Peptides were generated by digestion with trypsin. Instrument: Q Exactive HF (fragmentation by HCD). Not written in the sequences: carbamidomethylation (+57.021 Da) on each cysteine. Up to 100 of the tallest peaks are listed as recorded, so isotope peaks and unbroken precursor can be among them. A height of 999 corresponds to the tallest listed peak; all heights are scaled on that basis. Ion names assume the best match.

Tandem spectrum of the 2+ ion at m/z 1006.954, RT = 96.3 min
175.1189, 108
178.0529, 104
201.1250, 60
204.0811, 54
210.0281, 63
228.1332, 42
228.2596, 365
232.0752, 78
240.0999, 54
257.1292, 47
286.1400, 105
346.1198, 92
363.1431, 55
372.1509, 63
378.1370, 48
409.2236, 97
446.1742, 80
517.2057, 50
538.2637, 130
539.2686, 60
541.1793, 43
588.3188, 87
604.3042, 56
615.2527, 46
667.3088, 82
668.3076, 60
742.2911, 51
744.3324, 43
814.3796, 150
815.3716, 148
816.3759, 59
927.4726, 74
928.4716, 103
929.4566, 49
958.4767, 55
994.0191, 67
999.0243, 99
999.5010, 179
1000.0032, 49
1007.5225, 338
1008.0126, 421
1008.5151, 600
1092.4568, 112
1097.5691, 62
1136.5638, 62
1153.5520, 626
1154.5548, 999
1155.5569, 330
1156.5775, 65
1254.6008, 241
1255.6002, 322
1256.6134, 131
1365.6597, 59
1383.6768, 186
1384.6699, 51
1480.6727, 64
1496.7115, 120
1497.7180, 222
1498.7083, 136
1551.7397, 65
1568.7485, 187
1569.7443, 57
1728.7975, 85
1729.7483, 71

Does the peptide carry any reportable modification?
Negative.

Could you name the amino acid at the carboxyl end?
The residue is arginine (R).

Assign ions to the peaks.
175.1189 y1
286.1400 b3
346.1198 CAN internal
409.2236 y3
446.1742 b4
517.2057 b5
538.2637 y4
539.2686 y4 M+1
667.3088 y5
668.3076 y5 M+1
742.2911 b7-NH3
814.3796 y6
927.4726 y7
1153.5520 y9
1254.6008 y10
1255.6002 y10 M+1
1256.6134 y10 M+2
1365.6597 y11-NH3
1496.7115 y12

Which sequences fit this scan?
DGICANQTPELFEESFR
Posterior probability: 99%
Could also be: none

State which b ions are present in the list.
b3, b4 and b5.